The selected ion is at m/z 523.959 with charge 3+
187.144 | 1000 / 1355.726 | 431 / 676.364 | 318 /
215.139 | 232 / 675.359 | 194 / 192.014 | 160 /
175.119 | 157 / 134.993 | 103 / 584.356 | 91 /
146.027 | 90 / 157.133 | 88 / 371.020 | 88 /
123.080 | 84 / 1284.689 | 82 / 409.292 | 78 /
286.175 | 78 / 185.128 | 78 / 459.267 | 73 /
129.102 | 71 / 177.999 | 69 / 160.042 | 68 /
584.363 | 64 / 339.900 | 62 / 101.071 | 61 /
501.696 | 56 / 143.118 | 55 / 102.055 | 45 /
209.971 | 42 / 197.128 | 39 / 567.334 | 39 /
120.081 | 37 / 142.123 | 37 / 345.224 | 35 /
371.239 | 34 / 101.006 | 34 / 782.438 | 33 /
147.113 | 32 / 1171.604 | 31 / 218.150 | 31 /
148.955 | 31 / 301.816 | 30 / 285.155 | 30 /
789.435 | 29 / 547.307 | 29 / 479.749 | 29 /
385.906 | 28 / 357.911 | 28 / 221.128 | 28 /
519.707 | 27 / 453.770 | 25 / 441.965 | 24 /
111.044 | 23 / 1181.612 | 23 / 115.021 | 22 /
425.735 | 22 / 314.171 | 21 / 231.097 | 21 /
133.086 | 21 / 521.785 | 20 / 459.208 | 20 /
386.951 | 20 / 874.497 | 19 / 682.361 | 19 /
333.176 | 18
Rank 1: TIALETEIDGRPVR [0.99]
PTMs: none
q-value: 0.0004
Protein match: Arginine biosynthesis bifunctional protein ArgJ (argJ, P74122)
Protein's organism: Synechocystis sp.
Order taken from the database: T1-I2, T6-D9, G10-R11, P12-V13
Identified fragments: 175.119 y(1), 371.239 y(3), 584.363 y(5), 521.785 y(9)(2+), 1171.604 y(10), 1284.689 y(11), 1355.726 y(12), 215.139 b(2), 286.175 b(3), 567.334 y(5)-17, 682.361 y(6)-17, 197.128 b(2)-18, 1181.612 b(11)-18, 187.144 a(2), 157.133 internal-IA-28, 185.128 internal-IA, 231.097 internal-ET, 314.171 internal-ALE, 459.208 internal-TEID, 102.055 E immonium

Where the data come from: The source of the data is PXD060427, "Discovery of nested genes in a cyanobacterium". The sample was sourced from Synechocystis sp. PCC 6803. Experimental condition: strain: PCC 6803; material: cells; genotype: wild type with plasmid pVZ322S expressing Chr1_116115-3xFLAG; treatment: bait: Chr1_116115-3xFLAG; time: 24 h after rhamnose induction; medium: CD medium (high-density cultivation); extract: anti-FLAG co-immunoprecipitation eluate. The proteins had been digested by trypsin. Instrument used: Q Exactive HF. Multiply charged fragments may be listed at their singly charged m/z, since the data were charge-deconvoluted.